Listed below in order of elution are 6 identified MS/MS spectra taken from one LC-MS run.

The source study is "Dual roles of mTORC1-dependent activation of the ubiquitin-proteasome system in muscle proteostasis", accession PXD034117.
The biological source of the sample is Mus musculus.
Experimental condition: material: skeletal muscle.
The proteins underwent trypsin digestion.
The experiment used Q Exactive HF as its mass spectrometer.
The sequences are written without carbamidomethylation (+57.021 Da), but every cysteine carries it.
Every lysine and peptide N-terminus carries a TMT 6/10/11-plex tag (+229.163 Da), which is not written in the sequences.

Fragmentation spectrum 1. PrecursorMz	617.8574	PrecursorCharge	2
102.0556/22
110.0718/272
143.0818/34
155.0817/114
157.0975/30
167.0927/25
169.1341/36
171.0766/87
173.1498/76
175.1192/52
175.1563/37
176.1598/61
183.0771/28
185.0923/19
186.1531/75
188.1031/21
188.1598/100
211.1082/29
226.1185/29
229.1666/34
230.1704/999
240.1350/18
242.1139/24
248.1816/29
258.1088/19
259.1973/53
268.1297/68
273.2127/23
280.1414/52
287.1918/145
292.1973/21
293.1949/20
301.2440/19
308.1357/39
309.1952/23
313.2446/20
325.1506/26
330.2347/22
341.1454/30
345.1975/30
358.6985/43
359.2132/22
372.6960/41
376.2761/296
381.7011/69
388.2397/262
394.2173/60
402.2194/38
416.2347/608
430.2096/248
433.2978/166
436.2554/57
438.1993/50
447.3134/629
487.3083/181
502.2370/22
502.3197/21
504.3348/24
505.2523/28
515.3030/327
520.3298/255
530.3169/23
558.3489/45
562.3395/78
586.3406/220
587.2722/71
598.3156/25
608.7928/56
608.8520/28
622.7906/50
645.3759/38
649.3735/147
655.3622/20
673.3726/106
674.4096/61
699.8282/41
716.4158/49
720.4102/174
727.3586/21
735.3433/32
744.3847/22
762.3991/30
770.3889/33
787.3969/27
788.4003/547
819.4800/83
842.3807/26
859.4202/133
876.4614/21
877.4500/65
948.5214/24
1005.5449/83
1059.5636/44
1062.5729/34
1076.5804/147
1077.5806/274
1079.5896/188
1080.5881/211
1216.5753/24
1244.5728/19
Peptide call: GEVASDAK
Assignment confidence: firm, 99%
Cleavages seen: 7 of 7; Precursor neutral mass: 1233.700 Da
Marked peaks: 230.1704 intact tag, 447.3134 y2, 416.2347 b2, 788.4003 b6, 515.3030 b3, 376.2761 y1, 388.2397 a2, 586.3406 b4, 487.3083 a3, 720.4102 y5, 649.3735 y4, 287.1918 b1, 673.3726 b5, 819.4800 y6, 562.3395 y3, 259.1973 a1, 558.3489 a4, 645.3759 a5, 770.3889 b6-H2O, 608.8520 prec-H2O²⁺, 948.5214 y7, 102.0556 immonium E, 655.3622 b5-H2O

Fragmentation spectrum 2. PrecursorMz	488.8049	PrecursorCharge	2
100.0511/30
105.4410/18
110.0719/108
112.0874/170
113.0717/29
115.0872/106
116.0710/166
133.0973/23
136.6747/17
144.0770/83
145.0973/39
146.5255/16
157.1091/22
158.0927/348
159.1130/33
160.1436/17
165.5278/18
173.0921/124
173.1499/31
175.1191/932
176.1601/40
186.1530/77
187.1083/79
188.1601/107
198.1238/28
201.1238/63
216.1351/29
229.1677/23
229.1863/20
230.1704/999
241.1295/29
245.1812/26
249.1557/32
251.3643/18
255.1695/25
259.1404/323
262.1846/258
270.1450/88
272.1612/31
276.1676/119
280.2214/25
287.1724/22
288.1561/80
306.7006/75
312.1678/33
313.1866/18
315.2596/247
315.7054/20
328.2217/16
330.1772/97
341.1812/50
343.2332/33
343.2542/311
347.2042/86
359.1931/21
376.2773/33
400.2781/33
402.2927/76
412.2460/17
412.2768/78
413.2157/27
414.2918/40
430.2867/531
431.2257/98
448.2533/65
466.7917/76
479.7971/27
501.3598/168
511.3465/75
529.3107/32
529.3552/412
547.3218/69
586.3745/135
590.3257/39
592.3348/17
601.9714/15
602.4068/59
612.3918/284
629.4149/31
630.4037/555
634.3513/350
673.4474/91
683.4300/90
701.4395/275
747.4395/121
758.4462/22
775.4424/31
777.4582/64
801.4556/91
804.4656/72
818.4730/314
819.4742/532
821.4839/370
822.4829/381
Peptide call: LSVTATR
Assignment confidence: firm, 99%
Cleavages seen: 6 of 6; Precursor neutral mass: 975.595 Da
Marked peaks: 230.1704 intact tag, 175.1191 y1, 630.4037 b4, 430.2867 b2, 529.3552 b3, 634.3513 y6, 158.0927 y1-NH3, 259.1404 y2-NH3, 343.2542 b1, 612.3918 b4-H2O, 701.4395 b5, 315.2596 a1, 112.0874 immonium R-NH3, 501.3598 a3, 173.0921 TA internal, 276.1676 y2, 431.2257 y4-NH3, 330.1772 y3-NH3, 673.4474 a5, 683.4300 b5-H2O, 270.1450 SVT-H2O internal, 347.2042 y3, 288.1561 SVT internal, 187.1083 SV internal, 412.2768 b2-H2O, 402.2927 a2, 511.3465 b3-H2O, 547.3218 y5, 448.2533 y4, 201.1238 VT internal, 602.4068 a4, 145.0973 TA-CO internal, 159.1130 SV-CO internal, 529.3107 y5-H2O, 272.1612 VTA internal, 479.7971 prec-H2O²⁺, 157.1091 y1-H2O, 359.1931 SVTA internal

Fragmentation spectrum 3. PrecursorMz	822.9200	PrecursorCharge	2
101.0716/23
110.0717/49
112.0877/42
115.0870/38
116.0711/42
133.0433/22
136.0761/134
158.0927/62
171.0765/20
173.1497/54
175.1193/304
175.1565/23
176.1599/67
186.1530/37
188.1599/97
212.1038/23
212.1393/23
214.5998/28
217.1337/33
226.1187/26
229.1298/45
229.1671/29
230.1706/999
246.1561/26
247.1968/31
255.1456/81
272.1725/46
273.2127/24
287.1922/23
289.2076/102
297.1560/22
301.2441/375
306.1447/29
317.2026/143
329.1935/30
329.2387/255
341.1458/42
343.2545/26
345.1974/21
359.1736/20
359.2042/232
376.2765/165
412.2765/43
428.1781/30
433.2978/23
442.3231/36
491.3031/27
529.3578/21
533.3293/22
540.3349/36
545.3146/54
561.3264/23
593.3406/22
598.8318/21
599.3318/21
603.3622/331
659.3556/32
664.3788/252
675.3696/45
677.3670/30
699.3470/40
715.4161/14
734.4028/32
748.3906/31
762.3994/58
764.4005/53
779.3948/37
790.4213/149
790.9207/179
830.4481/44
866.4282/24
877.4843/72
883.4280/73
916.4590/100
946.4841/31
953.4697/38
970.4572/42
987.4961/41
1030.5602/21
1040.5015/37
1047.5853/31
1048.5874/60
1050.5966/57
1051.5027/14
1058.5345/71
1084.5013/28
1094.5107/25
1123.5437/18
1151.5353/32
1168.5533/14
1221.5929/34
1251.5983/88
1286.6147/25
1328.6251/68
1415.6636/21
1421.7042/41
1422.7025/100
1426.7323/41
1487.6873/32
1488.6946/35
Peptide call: SPFNSPSPQDSPR
Assignment confidence: good, 90%
Cleavages seen: 8 of 12; Precursor neutral mass: 1643.825 Da
Marked peaks: 230.1706 intact tag, 175.1193 y1, 359.2042 y3, 317.2026 b1, 289.2076 a1, 255.1456 y2-NH3, 883.4280 y8, 1328.6251 y12, 158.0927 y1-NH3, 762.3994 b5, 272.1725 y2, 675.3696 b4, 970.4572 y9, 341.1458 PQD internal, 112.0877 immonium R-NH3, 699.3470 y6, 734.4028 a5, 946.4841 b7, 428.1781 SPQD internal, 1084.5013 y10, 1286.6147 b10, 561.3264 b3, 101.0716 immonium Q, 533.3293 a3, 359.1736 PFN internal

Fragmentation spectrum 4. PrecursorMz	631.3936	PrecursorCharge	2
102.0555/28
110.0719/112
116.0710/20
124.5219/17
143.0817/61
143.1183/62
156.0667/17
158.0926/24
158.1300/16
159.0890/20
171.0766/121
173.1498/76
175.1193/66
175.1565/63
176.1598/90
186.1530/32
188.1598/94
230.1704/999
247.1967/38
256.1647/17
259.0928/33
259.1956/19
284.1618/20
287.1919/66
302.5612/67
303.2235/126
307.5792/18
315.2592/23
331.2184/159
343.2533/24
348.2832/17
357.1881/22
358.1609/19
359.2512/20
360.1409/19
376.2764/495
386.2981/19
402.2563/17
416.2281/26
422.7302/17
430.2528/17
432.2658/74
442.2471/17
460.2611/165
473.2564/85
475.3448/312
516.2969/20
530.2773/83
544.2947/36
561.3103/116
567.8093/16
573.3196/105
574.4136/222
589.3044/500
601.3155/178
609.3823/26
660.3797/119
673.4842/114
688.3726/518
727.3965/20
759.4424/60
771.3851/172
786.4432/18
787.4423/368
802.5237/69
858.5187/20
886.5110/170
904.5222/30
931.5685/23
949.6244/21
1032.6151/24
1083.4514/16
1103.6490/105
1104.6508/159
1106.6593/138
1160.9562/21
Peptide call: TEEVVVK
Assignment confidence: firm, 99%
Cleavages seen: 6 of 6; Precursor neutral mass: 1260.773 Da
Marked peaks: 230.1704 intact tag, 688.3726 b4, 589.3044 b3, 376.2764 y1, 787.4423 b5, 475.3448 y2, 574.4136 y3, 886.5110 b6, 460.2611 b2, 331.2184 b1, 303.2235 a1, 660.3797 a4, 561.3103 a3, 673.4842 y4, 432.2658 a2, 802.5237 y5, 759.4424 a5, 259.0928 EE internal, 102.0555 immonium E, 931.5685 y6, 359.2512 y1-NH3, 858.5187 a6, 358.1609 EEV internal, 442.2471 b2-H2O

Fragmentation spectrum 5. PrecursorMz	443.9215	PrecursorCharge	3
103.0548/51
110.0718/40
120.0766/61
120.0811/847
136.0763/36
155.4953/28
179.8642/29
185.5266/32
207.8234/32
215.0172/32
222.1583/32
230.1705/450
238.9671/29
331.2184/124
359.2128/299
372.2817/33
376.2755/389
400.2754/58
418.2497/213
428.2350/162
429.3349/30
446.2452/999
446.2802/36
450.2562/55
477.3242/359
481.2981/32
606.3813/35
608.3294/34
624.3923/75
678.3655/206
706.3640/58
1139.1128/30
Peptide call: ESPYFTK
Assignment confidence: firm, 99%
Cleavages seen: 5 of 6; Precursor neutral mass: 1328.743 Da
Marked peaks: 446.2452 b2, 120.0811 immonium F, 230.1705 intact tag, 376.2755 y1, 477.3242 y2, 359.2128 b1, 418.2497 a2, 678.3655 a4, 428.2350 b2-H2O, 331.2184 a1, 624.3923 y3, 706.3640 b4, 136.0763 immonium Y, 606.3813 y3-H2O

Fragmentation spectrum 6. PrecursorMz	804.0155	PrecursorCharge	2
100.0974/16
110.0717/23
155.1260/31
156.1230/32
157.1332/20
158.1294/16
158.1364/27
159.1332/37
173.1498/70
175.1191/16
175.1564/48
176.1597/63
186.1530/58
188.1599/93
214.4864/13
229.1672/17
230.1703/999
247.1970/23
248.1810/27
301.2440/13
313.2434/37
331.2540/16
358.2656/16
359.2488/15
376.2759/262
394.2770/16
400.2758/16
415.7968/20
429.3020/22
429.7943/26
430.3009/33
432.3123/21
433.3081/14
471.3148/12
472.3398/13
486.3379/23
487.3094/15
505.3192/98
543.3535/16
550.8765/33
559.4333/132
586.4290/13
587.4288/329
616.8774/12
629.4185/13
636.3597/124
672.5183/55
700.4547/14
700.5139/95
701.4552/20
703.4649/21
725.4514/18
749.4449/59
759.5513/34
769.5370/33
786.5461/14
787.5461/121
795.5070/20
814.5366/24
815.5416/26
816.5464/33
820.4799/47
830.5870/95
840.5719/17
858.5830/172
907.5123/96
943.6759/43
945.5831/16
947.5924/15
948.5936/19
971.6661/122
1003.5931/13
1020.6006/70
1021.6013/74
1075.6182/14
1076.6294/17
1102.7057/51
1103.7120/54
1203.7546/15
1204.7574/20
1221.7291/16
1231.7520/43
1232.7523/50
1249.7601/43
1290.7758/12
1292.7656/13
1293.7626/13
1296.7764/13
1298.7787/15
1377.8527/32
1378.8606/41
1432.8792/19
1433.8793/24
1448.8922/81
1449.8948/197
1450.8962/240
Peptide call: KLSAIMEK
Assignment confidence: firm, 99%
Cleavages seen: 7 of 7; Precursor neutral mass: 1606.016 Da
Marked peaks: 230.1703 intact tag, 587.4288 b1, 376.2759 y1, 858.5830 b4, 559.4333 a1, 636.3597 y3, 971.6661 b5, 787.5461 b3, 505.3192 y2, 907.5123 y6, 830.5870 a4, 700.5139 b2, 1021.6013 y7 M+1, 1020.6006 y7, 749.4449 y4, 672.5183 a2, 1103.7120 b6 M+1, 1102.7057 b6, 1232.7523 b7 M+1, 820.4799 y5, 943.6759 a5, 1231.7520 b7, 759.5513 a3, 769.5370 b3-H2O, 429.7943 b4²⁺, 486.3379 b5²⁺, 1204.7574 a7 M+1, 795.5070 prec-NH3²⁺, 840.5719 b4-H2O, 358.2656 y1-H2O, 359.2488 y1-NH3, 487.3094 y2-H2O, 1203.7546 a7